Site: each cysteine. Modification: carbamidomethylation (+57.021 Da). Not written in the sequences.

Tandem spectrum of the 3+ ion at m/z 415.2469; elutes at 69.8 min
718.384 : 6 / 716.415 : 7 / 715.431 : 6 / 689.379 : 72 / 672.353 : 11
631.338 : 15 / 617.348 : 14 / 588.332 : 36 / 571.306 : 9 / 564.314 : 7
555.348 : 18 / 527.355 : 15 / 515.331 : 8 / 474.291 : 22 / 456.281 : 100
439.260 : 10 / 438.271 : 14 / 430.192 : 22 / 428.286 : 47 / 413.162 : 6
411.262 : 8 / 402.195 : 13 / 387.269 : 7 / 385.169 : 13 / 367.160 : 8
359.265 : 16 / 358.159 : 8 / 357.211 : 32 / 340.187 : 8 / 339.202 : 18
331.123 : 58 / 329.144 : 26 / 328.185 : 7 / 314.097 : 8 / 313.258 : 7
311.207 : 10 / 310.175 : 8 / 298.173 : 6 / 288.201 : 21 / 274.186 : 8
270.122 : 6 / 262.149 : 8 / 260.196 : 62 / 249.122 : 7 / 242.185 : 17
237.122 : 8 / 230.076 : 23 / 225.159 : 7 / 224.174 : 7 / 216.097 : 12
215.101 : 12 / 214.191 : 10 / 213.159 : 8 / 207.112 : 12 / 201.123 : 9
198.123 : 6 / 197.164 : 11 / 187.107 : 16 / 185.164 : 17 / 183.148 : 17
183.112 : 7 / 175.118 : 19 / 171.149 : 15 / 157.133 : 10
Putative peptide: KLDVVTNDVLK (0.99)
PTMs: none; Calculated mass: 1242.7184 Da; Error: +0.4 ppm; Cleavages seen: 8 of 10; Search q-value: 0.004; Precursor neutral mass: 1242.719 Da; Residues whose order the peaks leave open: K1-L2, L10-K11
Identified fragments:
| m/z | ion |
|---|---|
| 183.112 | VT-H2O internal |
| 185.164 | VL-CO internal |
| 187.107 | DV-CO internal |
| 201.123 | VT internal |
| 213.159 | VL internal |
| 214.191 | a2 |
| 215.101 | DV internal |
| 216.097 | TN internal |
| 224.174 | b2-H2O |
| 225.159 | b2-NH3 |
| 230.076 | ND internal |
| 242.185 | b2 |
| 260.196 | y2 |
| 328.185 | LDV internal |
| 329.144 | NDV internal |
| 331.123 | TND internal |
| 339.202 | b3-H2O |
| 340.187 | b3-NH3 |
| 357.211 | b3 |
| 359.265 | y3 |
| 428.286 | a4 |
| 430.192 | VTND internal |
| 438.271 | b4-H2O |
| 456.281 | b4 |
| 474.291 | y4 |
| 527.355 | a5 |
| 555.348 | b5 |
| 571.306 | y5-NH3 |
| 588.332 | y5 |
| 672.353 | y6-NH3 |
| 689.379 | y6 |

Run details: Proteolytic enzyme: trypsin. Instrument: Q Exactive.